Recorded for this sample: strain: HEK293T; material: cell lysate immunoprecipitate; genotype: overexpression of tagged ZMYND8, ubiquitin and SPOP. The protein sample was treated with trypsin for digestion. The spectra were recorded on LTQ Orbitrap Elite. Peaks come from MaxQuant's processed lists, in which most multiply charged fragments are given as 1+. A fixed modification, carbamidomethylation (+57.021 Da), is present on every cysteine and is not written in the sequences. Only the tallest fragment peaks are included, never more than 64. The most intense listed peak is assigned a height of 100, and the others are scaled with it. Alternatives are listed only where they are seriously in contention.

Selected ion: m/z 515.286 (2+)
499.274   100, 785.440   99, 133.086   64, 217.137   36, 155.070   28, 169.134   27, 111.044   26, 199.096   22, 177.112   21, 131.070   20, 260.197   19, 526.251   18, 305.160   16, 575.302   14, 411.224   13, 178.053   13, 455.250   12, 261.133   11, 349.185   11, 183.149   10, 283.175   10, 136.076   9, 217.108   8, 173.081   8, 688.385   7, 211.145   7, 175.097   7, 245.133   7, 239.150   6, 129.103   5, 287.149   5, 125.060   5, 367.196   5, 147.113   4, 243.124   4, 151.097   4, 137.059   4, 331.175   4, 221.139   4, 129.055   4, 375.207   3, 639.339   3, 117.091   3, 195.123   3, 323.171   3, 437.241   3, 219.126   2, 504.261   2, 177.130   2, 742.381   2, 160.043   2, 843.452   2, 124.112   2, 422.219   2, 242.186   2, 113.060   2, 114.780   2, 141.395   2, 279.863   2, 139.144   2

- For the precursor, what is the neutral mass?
  The m/z less the proton mass (1.00728), all multiplied by 2, is 1028.557 Da.

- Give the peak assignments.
  y1 +K (147.113) | y2 +I (260.197) | y4 +ED (504.261) | y5 +A (575.302) | y6 +L (688.385) | y7 +P (785.440) | b2 +IM (245.133) | y1-H2O (129.103) | y2-H2O (242.186) | a2 (217.137) | internal-PLAE (411.224) | internal-PLAED (526.251) | internal-PLAEDI (639.339)

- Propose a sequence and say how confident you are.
  IMPLAEDIK (99%)

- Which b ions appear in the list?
  b2.

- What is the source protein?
  BTB/POZ domain-containing protein KCTD20 (KCTD20, Q7Z5Y7), residues 71 to 79.

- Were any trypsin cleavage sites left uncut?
  No site was missed.